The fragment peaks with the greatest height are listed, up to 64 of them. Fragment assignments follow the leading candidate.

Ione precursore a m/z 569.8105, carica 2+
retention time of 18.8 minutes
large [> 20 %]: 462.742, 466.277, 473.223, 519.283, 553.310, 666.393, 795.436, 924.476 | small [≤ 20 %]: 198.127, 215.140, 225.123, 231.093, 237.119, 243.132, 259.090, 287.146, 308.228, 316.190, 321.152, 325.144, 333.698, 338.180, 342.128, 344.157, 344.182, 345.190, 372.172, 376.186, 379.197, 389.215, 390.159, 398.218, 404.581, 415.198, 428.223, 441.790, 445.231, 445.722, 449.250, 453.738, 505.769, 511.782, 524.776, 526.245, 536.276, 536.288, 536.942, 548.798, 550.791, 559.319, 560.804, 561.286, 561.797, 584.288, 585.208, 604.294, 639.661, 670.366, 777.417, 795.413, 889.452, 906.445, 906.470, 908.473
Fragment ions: [(215.140, "b2"), (225.123, "int. LE-H2O"), (243.132, "int. LE"), (259.090, "int. EE"), (316.190, "a3"), (321.152, "y2-NH3"), (333.698, "y5 2+"), (338.180, "y2"), (344.182, "b3"), (372.172, "int. LEE"), (379.197, "int. SKY"), (389.215, "y6-H2O 2+"), (398.218, "y6 2+"), (445.231, "a4"), (449.250, "y3-NH3"), (453.738, "y7-H2O 2+"), (462.742, "y7 2+"), (466.277, "y3"), (473.223, "b4"), (519.283, "y8 2+"), (536.288, "y4-NH3"), (553.310, "y4"), (560.804, "precursor-H2O 2+"), (561.286, "precursor-NH3 2+"), (666.393, "y5"), (777.417, "y6-H2O"), (795.436, "y6"), (906.470, "y7-H2O"), (924.476, "y7")]
Possible identities:
  TLEEISKYR - 99%
Precursor mass error: +3.0 ppm; Explained intensity: 80%; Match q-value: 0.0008; Cleavage: one end was not made by the enzyme; Order taken from the database: Y8-R9

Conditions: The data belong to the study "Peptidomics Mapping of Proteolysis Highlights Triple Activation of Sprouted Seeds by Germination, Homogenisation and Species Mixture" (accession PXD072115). Spectra were acquired on timsTOF Pro.